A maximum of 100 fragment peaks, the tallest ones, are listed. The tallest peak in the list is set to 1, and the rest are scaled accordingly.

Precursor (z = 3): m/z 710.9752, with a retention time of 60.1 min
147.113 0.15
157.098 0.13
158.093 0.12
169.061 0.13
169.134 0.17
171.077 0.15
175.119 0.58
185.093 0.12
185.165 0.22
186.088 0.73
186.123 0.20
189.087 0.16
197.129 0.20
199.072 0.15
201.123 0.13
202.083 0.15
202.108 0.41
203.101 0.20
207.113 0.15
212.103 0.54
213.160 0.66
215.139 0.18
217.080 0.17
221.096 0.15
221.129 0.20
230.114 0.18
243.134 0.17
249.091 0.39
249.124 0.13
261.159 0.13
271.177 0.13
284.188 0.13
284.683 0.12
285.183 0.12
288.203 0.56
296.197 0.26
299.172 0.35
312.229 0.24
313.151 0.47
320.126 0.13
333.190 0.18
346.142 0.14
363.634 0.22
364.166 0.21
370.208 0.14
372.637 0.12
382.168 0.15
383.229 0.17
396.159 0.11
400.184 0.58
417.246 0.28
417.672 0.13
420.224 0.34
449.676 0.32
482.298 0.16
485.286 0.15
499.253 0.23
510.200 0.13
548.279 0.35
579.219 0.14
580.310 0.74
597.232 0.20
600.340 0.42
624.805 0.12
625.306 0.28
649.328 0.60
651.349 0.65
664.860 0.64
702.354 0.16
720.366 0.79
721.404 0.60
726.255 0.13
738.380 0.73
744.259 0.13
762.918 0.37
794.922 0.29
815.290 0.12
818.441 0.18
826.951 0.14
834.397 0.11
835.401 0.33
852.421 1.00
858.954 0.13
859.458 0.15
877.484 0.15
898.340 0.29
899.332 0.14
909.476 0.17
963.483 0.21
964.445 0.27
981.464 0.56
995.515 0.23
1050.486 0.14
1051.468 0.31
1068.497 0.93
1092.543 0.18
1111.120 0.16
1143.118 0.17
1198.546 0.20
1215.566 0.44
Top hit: M[Oxidation]TFNSM[Oxidation]ATFSENSAYELR
Estimated probability: 99%
Competing matches: none
Molecular formula: C90H135N23O33S2 | Mass error: +0.2 ppm | Matched intensity: 39% | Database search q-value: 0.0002 | From protein: Asn/thr-rich large protein family protein (Esi_0024_0055, D8LJ44) | Order not shown by the fragments: M1-T2, M6-T8
Labelled peaks:
y(1)-NH3: 158.093
y(1): 175.119
b(2)-CH4SO: 185.093
a(2): 221.096
b(2): 249.091
y(2)-NH3: 271.177
y(2): 288.203
int(M[Oxidation]AT): 320.126
b(3): 396.159
y(3): 417.246
b(4): 510.200
b(5)-H2O: 579.219
y(4): 580.310
b(5): 597.232
y(5): 651.349
y(6)-H2O: 720.366
b(6)-H2O: 726.255
y(6): 738.380
y(7)-NH3: 835.401
y(7): 852.421
b(8)-H2O: 898.340
b(8)-NH3: 899.332
y(8)-NH3: 964.445
y(8): 981.464
y(9)-H2O: 1050.486
y(9)-NH3: 1051.468
y(9): 1068.497
y(10)-NH3: 1198.546
y(10): 1215.566

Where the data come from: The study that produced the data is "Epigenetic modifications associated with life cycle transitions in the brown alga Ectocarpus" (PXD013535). This sample is of Ectocarpus siliculosus origin. Experimental condition: strain: Ec32; material: histones from isolated nuclei; extract: acid-extracted histones, SDS-PAGE gel band, protease digest. Digestion was done with trypsin. Measured on Q Exactive HF-X (HCD).